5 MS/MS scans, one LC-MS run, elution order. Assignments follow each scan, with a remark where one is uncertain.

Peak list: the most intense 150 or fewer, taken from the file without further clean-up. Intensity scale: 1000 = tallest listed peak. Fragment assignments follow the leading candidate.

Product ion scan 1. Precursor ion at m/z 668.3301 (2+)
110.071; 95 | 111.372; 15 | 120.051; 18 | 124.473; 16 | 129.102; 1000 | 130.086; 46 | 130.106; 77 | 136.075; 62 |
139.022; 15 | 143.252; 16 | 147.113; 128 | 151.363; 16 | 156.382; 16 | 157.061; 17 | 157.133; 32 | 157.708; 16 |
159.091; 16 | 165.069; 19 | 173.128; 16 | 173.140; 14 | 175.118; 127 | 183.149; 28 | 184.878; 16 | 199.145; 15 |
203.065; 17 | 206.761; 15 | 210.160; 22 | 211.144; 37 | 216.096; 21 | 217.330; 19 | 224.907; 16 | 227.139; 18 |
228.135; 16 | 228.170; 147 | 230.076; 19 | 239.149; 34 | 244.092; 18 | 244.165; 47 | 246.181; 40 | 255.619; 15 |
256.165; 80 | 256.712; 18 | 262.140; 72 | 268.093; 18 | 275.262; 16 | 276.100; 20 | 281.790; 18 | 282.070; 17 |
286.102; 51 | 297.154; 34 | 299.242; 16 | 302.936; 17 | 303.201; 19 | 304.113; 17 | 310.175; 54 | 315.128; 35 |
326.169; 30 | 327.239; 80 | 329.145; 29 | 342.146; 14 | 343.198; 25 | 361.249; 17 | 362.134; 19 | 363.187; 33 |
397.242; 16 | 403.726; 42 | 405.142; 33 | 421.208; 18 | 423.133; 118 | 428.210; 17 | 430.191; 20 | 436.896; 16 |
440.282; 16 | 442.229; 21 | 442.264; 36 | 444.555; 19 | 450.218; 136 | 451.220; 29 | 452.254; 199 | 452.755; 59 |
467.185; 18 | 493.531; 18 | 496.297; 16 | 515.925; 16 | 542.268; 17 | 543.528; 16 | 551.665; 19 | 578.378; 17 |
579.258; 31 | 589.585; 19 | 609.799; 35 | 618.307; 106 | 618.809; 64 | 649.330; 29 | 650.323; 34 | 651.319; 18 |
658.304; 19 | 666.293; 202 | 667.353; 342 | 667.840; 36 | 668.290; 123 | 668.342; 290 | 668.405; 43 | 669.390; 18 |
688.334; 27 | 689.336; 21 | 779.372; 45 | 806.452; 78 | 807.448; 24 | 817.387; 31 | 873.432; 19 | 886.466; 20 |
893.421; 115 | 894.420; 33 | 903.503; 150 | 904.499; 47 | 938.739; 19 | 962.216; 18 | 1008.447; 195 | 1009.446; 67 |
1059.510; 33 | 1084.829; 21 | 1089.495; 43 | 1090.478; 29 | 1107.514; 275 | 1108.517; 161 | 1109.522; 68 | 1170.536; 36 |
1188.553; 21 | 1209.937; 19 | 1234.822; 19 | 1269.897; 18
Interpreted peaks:
129.102	y1-H2O+
130.086	y1-NH3+
130.106	y1-H2O+ isotope
147.113	y1+
210.160	b2-H2O+
211.144	b2-NH3+
228.170	b2+
262.140	y2+
286.102	int SES-H2O
299.242	a3+
304.113	int SES
327.239	b3+
329.145	int VDN
343.198	int KVD
363.187	y3+
430.191	int DNIS
442.229	int VDNI
442.264	b4+
450.218	y4+
451.220	y4+ isotope
579.258	y5+
609.799	y11-NH3++
618.307	y11++
618.809	y11++ isotope
666.293	y6+
667.840	parent++
668.342	parent++ isotope
779.372	y7+
893.421	y8+
894.420	y8+ isotope
1008.447	y9+
1009.446	y9+ isotope
1089.495	y10-H2O+
1090.478	y10-NH3+
1107.514	y10+
1108.517	y10+ isotope
1109.522	y10+ 2nd isotope
Ranked matches:
1) VKVDNISESTDK selected as M+1 | 0.90
Modifications: none
Cleavages seen: 11 of 11

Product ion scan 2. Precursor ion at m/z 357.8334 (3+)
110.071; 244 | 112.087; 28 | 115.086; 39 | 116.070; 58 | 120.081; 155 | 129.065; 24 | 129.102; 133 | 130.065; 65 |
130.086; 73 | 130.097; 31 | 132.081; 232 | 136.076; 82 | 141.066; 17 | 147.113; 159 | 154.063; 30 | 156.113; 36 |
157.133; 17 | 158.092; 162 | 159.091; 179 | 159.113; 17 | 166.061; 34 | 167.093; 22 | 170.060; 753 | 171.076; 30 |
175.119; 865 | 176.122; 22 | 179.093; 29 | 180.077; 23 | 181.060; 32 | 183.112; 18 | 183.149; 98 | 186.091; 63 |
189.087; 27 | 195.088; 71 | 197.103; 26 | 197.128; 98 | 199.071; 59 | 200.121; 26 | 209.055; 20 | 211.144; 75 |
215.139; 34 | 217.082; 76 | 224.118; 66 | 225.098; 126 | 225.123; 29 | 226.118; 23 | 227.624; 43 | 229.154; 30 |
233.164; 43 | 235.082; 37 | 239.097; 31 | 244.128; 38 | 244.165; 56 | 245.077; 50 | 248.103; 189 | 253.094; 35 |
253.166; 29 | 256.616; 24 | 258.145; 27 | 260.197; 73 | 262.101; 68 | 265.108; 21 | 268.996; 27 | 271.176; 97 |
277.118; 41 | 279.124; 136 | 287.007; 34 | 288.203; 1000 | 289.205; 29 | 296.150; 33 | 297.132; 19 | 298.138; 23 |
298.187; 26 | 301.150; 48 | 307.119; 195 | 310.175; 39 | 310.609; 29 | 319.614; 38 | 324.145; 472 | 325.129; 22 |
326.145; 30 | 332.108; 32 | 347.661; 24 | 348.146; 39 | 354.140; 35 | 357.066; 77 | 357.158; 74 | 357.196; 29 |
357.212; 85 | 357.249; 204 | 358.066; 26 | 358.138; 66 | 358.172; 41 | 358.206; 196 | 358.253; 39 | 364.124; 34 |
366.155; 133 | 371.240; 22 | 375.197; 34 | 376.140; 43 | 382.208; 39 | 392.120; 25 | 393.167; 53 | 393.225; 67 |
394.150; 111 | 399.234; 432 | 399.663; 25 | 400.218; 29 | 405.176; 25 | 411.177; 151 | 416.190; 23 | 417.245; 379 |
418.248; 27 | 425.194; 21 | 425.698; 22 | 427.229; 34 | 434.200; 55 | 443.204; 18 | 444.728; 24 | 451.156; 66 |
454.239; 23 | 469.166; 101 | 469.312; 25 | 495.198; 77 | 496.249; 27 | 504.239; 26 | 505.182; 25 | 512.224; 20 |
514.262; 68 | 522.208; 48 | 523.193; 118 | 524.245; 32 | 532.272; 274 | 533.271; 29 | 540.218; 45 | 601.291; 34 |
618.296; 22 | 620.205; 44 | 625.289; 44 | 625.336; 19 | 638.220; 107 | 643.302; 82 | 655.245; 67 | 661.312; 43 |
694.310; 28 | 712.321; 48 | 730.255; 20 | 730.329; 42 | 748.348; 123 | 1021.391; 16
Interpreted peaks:
110.071	H immonium
112.087	R-NH3 immonium
158.092	y1-NH3+
159.091	W immonium
175.119	y1+
176.122	y1+ isotope
189.087	int SE-CO
197.103	int HS-CO
199.071	int SE-H2O
200.121	y3-H2O++
217.082	int SE
225.098	int HS
245.077	int ED
271.176	y2-NH3+
288.203	y2+
289.205	y2+ isotope
296.150	a2+
324.145	b2+
332.108	int SED
354.140	int HSE
393.167	b3-H2O+
399.234	y3-H2O+
400.218	y3-NH3+
411.177	b3+
417.245	y3+
418.248	y3+ isotope
434.200	y7-H2O++
443.204	y7++
469.166	int HSED
512.224	a4+
514.262	y4-H2O+
522.208	b4-H2O+
532.272	y4+
533.271	y4+ isotope
540.218	b4+
643.302	y5-H2O+
655.245	b5+
661.312	y5+
730.329	y6-H2O+
748.348	y6+
Ranked matches:
1) WHSEDEIR | 0.99
Modifications: none
Cleavages seen: 7 of 7

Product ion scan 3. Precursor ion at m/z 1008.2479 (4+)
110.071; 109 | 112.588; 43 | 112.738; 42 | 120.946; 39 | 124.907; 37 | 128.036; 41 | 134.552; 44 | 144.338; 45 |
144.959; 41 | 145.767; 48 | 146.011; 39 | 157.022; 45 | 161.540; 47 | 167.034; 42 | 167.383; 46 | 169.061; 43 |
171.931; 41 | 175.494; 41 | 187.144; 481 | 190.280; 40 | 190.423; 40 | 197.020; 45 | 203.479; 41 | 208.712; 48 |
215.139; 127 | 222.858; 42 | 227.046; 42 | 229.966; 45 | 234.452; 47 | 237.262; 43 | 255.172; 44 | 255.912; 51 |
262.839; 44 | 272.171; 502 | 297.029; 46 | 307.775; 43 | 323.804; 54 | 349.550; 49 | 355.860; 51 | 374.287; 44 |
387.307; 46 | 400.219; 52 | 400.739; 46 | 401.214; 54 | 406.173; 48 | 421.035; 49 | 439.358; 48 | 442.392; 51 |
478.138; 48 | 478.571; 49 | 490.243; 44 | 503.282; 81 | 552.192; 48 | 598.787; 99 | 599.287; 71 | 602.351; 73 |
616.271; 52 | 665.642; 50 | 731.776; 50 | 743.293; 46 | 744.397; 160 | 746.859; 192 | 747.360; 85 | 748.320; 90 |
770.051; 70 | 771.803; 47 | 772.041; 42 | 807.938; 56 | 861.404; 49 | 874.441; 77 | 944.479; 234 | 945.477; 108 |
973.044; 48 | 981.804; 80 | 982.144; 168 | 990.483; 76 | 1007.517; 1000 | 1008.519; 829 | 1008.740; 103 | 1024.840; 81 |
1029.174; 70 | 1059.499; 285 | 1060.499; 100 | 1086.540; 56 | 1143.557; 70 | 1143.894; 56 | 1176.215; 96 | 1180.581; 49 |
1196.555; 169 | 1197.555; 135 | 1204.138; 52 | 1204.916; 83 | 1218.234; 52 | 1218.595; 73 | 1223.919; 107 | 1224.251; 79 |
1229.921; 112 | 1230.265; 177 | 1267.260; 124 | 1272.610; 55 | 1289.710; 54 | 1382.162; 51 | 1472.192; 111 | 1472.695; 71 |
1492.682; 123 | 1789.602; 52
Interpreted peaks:
110.071	H immonium
187.144	a2+
215.139	b2+
272.171	y2+
400.219	b4+
401.214	y3+
598.787	y10++
599.287	y10++ isotope
744.397	y6+
746.859	y13++
747.360	y13++ isotope
944.479	y8+
945.477	y8+ isotope
981.804	y26+++
982.144	y26+++ isotope
1029.174	b28+++
1059.499	y9+
1060.499	y9+ isotope
1086.540	b10+
1143.557	y30+++
1143.894	y30+++ isotope
1196.555	y10+
1197.555	y10+ isotope
1218.595	b22++
1472.192	y26++
1472.695	y26++ isotope
1492.682	y13+
Ranked matches:
1) TLQGSNTQQKPASNQRPLTQQETPAQHDAESQKEPR selected as M+1 | 0.55
2) TLQGSN[Deamidated]TQQKPASNQRPLTQQETPAQHDAESQKEPR | 0.05
3) TLQGSNTQ[Deamidated]QKPASNQRPLTQQETPAQHDAESQKEPR | 0.05
4) TLQGSNTQQ[Deamidated]KPASNQRPLTQQETPAQHDAESQKEPR | 0.05
5) anything else | 0.30

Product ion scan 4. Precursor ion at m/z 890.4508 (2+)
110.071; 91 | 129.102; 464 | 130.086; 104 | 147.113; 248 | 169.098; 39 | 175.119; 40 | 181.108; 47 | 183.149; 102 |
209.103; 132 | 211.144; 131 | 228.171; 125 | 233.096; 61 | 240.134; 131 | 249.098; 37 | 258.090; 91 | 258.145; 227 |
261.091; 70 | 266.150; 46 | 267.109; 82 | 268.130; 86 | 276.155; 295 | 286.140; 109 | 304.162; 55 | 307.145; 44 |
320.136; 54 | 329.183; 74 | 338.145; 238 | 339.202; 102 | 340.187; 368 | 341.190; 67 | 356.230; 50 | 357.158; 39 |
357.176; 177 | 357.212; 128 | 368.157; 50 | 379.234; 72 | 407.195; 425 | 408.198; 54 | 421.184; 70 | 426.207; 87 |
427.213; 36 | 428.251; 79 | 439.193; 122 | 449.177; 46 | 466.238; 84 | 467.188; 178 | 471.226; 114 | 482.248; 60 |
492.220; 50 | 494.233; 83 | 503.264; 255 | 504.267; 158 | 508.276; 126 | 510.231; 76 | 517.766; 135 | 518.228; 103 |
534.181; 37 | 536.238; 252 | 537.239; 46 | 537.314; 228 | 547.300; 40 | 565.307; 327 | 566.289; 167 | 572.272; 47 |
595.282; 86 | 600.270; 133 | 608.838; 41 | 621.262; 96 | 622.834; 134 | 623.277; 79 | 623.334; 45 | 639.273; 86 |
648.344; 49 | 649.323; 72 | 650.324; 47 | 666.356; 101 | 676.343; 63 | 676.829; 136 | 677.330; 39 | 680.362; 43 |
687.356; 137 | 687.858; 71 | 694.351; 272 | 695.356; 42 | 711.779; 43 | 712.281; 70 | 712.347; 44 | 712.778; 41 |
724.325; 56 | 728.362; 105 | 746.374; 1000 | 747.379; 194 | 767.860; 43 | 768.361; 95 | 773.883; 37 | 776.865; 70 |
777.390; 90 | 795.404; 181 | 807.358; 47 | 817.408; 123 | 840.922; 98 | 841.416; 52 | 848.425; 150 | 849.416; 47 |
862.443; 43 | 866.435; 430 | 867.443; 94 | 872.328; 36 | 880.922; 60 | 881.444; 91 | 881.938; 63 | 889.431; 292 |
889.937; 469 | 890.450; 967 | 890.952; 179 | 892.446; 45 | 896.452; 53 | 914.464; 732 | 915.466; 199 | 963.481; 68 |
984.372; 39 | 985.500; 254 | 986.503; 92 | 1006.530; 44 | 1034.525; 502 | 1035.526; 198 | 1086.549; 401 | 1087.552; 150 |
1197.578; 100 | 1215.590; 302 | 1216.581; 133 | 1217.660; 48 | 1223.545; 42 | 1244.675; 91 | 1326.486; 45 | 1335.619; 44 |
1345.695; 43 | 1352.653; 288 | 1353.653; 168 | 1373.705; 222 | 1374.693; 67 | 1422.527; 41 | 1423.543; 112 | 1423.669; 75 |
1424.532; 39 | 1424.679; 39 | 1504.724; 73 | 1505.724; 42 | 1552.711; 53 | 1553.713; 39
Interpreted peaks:
110.071	H immonium
129.102	y1-H2O+
130.086	y1-NH3+
147.113	y1+
169.098	int AP
181.108	int AH-CO
209.103	int AH
211.144	b2-NH3+
228.171	b2+
233.096	int EM-CO
240.134	int APA
249.098	int HE-H2O
258.145	y2-H2O+
261.091	int EM
266.150	int PAP
267.109	int HE
276.155	y2+
320.136	int EAH-H2O
329.183	int KEA
338.145	int EAH
339.202	b3-H2O+
340.187	b3-NH3+
341.190	b3-NH3+ isotope
357.212	b3+
368.157	int HET
379.234	int PAPL
407.195	y3+
408.198	y3+ isotope
428.251	b4+
439.193	int AHET
466.238	int KEAH
467.188	int EAHE
471.226	int PLEM
482.248	b9++
508.276	int PAPLE
517.766	b10++
518.228	y4-H2O+
536.238	y4+
537.239	y4+ isotope
537.314	a5+
547.300	b5-H2O+
565.307	b5+
566.289	b11++
600.270	int PLEME
622.834	b12++
623.334	b12++ isotope
649.323	y5+
650.324	y5+ isotope
666.356	a6+
676.343	b6-H2O+
676.829	y12++
677.330	y12++ isotope
687.356	b13++
687.858	b13++ isotope
694.351	b6+
695.356	b6+ isotope
712.347	y13++
728.362	y6-H2O+
746.374	y6+
747.379	y6+ isotope
767.860	y14-H2O++
768.361	y14-NH3++
776.865	y14++
777.390	b7-H2O+
795.404	b7+
817.408	y7+
840.922	y15++
841.416	y15++ isotope
848.425	b8-H2O+
849.416	b8-NH3+
866.435	b8+
867.443	b8+ isotope
881.444	parent-H2O++
881.938	parent-H2O++ isotope
890.450	parent++
890.952	parent++ isotope
896.452	y8-H2O+
914.464	y8+
915.466	y8+ isotope
963.481	b9+
985.500	y9+
986.503	y9+ isotope
1006.530	a10+
1034.525	b10+
1035.526	b10+ isotope
1086.549	y10+
1087.552	y10+ isotope
1197.578	y11-H2O+
1215.590	y11+
1335.619	y12-NH3+
1352.653	y12+
1353.653	y12+ isotope
1373.705	b13+
Ranked matches:
1) VKEAHETAPAPLEMEK | 0.99
Modifications: none
Cleavages seen: 15 of 15

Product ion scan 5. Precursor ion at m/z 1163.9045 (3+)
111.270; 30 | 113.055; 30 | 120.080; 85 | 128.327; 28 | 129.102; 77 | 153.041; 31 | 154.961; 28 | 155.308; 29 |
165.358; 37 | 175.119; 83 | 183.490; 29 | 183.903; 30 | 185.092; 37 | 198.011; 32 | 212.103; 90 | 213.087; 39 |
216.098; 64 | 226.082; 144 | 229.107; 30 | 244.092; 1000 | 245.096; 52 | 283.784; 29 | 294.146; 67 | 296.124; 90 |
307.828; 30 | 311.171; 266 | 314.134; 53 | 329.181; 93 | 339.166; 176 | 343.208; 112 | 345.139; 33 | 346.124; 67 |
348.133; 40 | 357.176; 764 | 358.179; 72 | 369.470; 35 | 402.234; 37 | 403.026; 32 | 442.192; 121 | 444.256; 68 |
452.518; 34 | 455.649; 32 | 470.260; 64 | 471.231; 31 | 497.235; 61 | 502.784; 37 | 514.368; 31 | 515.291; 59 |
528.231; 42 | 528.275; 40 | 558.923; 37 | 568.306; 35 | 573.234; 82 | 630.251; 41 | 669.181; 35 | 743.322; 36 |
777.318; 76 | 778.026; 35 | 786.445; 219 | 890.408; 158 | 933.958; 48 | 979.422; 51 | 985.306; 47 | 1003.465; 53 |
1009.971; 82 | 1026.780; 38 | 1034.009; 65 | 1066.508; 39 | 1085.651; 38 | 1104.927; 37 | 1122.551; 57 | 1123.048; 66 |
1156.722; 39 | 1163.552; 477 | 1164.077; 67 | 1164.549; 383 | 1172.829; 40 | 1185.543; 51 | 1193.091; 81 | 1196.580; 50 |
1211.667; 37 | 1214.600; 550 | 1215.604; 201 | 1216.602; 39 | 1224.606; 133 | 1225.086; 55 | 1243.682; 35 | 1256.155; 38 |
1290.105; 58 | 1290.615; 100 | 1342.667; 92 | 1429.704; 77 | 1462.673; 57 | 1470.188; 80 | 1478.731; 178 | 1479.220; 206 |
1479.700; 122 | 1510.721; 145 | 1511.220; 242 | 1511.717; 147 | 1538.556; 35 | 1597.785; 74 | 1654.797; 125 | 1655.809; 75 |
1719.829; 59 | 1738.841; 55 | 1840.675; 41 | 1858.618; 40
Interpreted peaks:
120.080	F immonium
175.119	y1+
185.092	int PS
216.098	a2+
226.082	b2-H2O+
244.092	b2+
245.096	b2+ isotope
296.124	int PSE-H2O
314.134	int PSE
329.181	a3+
339.166	b3-H2O+
343.208	y3+
345.139	int SEQ
346.124	int EDT
357.176	b3+
358.179	b3+ isotope
442.192	int PSEQ
444.256	y4+
470.260	b4+
515.291	y5+
568.306	int PASKPS
573.234	int PSEQM
630.251	int PSEQMG
786.445	y8+
1122.551	y22++
1123.048	y22++ isotope
1196.580	y12-H2O+
1214.600	y12+
1215.604	y12+ isotope
1216.602	y12+ 2nd isotope
1224.606	y24++
1479.700	b28-NH3++
1510.721	y29++
1511.220	y29++ isotope
1511.717	y29++ 2nd isotope
Ranked matches:
1) ENILPSEQMGFLISEM[Oxidation]GPASKPSEDTGLATPAR | 0.90
Modifications: oxidation on M16
Cleavages seen: 11 of 32

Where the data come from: Biological source: Homo sapiens. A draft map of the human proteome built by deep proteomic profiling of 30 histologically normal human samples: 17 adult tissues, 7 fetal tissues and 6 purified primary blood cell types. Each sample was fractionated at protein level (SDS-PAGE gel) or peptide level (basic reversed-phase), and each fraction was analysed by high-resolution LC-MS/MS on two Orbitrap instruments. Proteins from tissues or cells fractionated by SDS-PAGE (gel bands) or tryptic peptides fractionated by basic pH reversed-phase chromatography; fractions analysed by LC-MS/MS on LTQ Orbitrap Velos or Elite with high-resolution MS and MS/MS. Sample details: clinical group: histologically normal; time: adult; material: testis; extract: basic reversed-phase peptide fractionation; method: basic reversed-phase fractionation, LTQ Orbitrap Elite; fraction: 18. The peptides come from proteins digested with trypsin. Peptide fragmentation: HCD.